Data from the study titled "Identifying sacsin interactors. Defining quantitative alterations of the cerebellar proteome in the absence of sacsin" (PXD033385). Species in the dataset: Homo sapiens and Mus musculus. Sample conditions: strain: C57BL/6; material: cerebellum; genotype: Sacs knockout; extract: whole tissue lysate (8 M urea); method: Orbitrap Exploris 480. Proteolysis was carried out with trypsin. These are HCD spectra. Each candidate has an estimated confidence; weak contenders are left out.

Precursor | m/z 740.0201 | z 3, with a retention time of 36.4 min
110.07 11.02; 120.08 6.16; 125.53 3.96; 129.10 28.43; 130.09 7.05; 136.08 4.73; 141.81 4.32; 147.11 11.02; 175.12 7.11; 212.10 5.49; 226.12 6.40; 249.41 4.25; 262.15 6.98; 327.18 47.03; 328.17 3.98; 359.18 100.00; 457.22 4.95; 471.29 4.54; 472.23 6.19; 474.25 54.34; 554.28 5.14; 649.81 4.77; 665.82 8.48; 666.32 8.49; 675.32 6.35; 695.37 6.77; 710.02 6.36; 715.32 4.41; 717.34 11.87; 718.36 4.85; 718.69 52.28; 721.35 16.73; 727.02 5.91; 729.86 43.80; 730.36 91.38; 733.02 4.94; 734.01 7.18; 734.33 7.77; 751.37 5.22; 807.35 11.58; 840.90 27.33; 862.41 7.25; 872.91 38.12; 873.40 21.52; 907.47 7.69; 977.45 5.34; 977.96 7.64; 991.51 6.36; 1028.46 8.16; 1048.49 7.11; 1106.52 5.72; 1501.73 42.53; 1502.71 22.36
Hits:
1. RRAM(ox)ADPEVQQIMSDPAMR (0.90)
Formula: C89H152N30O30S3
Share of listed intensity explained: 43%
Bonds covered: 7 of 18
Observed mass: 2217.038 Da
Stretches of unproven order: R1-D6, P7-E8, V9-Q10, M13-D15, P16-M18
Identified fragments:
110.07 11.02 "unassigned"; 120.08 6.16 "unassigned"; 125.53 3.96 "unassigned"; 129.10 28.43 "unassigned"; 130.09 7.05 "unassigned"; 136.08 4.73 "unassigned"; 141.81 4.32 "unassigned"; 147.11 11.02 "unassigned"; 175.12 7.11 "y1"; 212.10 5.49 "unassigned"; 226.12 6.40 "unassigned"; 249.41 4.25 "unassigned"; 262.15 6.98 "unassigned"; 327.18 47.03 "unassigned"; 328.17 3.98 "unassigned"; 359.18 100.00 "b6^2"; 457.22 4.95 "y4-NH3"; 471.29 4.54 "unassigned"; 472.23 6.19 "b8^2"; 474.25 54.34 "y4"; 554.28 5.14 "unassigned"; 649.81 4.77 "b11^2"; 665.82 8.48 "unassigned"; 666.32 8.49 "unassigned"; 675.32 6.35 "unassigned"; 695.37 6.77 "unassigned"; 710.02 6.36 "unassigned"; 715.32 4.41 "unassigned"; 717.34 11.87 "b6"; 718.36 4.85 "unassigned"; 718.69 52.28 "prec-CH4SO^3"; 721.35 16.73 "unassigned"; 727.02 5.91 "unassigned"; 729.86 43.80 "unassigned"; 730.36 91.38 "unassigned"; 733.02 4.94 "unassigned"; 734.01 7.18 "prec-H2O^3"; 734.33 7.77 "prec-NH3^3"; 751.37 5.22 "y13^2"; 807.35 11.58 "y7"; 840.90 27.33 "unassigned"; 862.41 7.25 "unassigned"; 872.91 38.12 "b15^2"; 873.40 21.52 "unassigned"; 907.47 7.69 "unassigned"; 977.45 5.34 "unassigned"; 977.96 7.64 "unassigned"; 991.51 6.36 "unassigned"; 1028.46 8.16 "unassigned"; 1048.49 7.11 "y9"; 1106.52 5.72 "unassigned"; 1501.73 42.53 "y13"; 1502.71 22.36 "unassigned"